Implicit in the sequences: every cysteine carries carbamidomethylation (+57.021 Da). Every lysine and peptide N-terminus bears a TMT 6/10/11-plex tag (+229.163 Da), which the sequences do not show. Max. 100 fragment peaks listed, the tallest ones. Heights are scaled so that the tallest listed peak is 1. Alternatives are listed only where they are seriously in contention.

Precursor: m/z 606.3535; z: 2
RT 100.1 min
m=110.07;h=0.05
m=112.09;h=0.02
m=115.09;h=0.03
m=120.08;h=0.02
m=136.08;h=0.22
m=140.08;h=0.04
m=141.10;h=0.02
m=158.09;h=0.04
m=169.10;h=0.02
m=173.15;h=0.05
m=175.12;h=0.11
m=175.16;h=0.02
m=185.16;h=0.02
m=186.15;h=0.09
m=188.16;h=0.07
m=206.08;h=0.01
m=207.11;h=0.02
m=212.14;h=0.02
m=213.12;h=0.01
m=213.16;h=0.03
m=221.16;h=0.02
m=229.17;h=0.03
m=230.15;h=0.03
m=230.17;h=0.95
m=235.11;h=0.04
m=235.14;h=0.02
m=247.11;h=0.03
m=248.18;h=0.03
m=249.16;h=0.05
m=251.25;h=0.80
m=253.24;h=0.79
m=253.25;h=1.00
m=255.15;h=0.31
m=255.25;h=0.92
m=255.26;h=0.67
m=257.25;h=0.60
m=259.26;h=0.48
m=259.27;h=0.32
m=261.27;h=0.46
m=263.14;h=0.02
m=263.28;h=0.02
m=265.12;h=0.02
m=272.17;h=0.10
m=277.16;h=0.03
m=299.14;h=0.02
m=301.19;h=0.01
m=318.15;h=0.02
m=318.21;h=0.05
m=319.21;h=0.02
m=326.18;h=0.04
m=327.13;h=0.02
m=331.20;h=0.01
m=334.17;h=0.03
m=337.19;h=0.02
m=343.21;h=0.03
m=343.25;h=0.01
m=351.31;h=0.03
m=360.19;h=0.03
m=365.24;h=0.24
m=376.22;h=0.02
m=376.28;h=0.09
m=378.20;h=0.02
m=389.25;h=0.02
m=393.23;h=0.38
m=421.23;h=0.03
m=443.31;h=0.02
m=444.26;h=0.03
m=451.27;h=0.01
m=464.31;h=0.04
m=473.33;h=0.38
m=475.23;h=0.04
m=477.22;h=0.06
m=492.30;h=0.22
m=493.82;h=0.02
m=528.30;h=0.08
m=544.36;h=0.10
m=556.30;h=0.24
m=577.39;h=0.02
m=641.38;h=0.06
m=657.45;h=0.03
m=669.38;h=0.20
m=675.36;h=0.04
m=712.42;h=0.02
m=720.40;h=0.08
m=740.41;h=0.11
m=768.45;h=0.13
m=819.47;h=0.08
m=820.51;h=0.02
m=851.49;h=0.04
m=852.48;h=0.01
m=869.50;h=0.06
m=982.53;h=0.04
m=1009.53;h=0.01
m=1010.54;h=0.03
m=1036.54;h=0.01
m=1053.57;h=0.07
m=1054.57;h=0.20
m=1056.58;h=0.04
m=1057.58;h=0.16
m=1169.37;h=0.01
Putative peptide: YVLYTAPR
Conf.: 99%
Mods: only the fixed ones
Monoisotopic mass: 1210.6913 Da
Precursor error: +0.9 ppm
Bonds covered: 6 of 7
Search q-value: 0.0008
Taxon: Mytilus galloprovincialis
Residues whose order the peaks leave open: L3-Y4
Explained peaks:
ion	m/z
immonium R-NH3	112.09
immonium Y	136.08
y1-NH3	158.09
y1	175.12
tag ion	230.17
y2-NH3	255.15
y2	272.17
y3-NH3	326.18
y3	343.21
a1	365.24
b1	393.23
y4	444.26
a2	464.31
b2	492.30
a3	577.39
y6	720.40
b4	768.45
y7	819.47
b5-H2O	851.49
b5	869.50

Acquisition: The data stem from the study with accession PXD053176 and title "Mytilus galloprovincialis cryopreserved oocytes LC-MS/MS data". The sample analysed here came from Mytilus galloprovincialis. Experimental condition: material: oocytes; multiplexed conditions: seawater control, DMSO 1.5 M, ethylene glycol 1.5 M, each cryoprotectant with flash freezing or monitored slow freezing; fraction: 6. Enzyme used for proteolysis: trypsin. The data come from LTQ Orbitrap Elite.